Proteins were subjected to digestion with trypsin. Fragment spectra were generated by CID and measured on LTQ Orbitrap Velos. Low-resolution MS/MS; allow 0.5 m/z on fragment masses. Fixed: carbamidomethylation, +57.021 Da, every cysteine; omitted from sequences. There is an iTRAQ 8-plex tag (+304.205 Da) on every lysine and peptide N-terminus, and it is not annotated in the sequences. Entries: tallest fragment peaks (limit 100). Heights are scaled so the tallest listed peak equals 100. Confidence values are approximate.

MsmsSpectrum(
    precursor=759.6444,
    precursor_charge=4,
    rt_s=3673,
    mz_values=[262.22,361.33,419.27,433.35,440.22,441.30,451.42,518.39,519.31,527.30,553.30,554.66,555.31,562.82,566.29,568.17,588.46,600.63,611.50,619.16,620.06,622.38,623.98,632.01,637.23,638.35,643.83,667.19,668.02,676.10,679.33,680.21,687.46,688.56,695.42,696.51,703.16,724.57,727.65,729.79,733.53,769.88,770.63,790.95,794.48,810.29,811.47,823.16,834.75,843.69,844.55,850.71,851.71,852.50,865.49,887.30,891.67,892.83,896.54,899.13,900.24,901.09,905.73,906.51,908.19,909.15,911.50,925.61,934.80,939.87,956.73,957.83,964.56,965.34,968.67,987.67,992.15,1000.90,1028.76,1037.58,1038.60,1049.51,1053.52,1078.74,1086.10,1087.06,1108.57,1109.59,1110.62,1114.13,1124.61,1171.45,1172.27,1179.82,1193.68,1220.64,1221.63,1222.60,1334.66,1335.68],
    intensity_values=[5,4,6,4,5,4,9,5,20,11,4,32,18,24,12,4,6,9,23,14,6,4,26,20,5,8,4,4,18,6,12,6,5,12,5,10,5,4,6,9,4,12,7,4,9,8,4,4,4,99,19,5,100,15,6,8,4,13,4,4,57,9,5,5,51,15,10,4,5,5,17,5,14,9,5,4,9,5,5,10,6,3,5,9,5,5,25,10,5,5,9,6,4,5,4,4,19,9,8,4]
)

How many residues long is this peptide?
21 residues in total.

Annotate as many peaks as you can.
262.22 → y2 +SR
361.33 → y3 +V
588.46 → y5 +QV
623.98 → y8²⁺ +PEK
688.56 → y9²⁺ +E
769.88 → y10²⁺ +M(+31.99)
851.71 → y11²⁺ +Y
908.19 → y12²⁺ +I
964.56 → y13²⁺ +L
1086.10 → y16²⁺ +GDA
419.27 → b1 +N
566.29 → b2 +M(+15.99)
679.33 → b3 +I
794.48 → b4 +D
865.49 → b5 +A
1037.58 → b7 +GD
1108.57 → b8 +A
1221.63 → b9 +L
611.50 → b9²⁺
1334.66 → b10 +I
668.02 → b10²⁺
554.66 → b8²⁺ or b12³⁺
680.21 → b3 M+1
1038.60 → b7 M+1
1109.59 → b8 M+1
1222.60 → b9 M+1
1335.68 → b10 M+1

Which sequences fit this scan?
NM(+15.99)IDAGDALIYM(+31.99)EPEKQVVSR, probability 90%

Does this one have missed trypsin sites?
Missed cleavage count: 1; located after K16.

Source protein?
Leucine--tRNA ligase, cytoplasmic (Lars1, Q5PPJ6, Rattus norvegicus), residues 499 to 519.

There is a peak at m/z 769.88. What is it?
It is y10²⁺ at m/z 769.88: the last 10 residues (MEPEKQVVSR), charge 2+.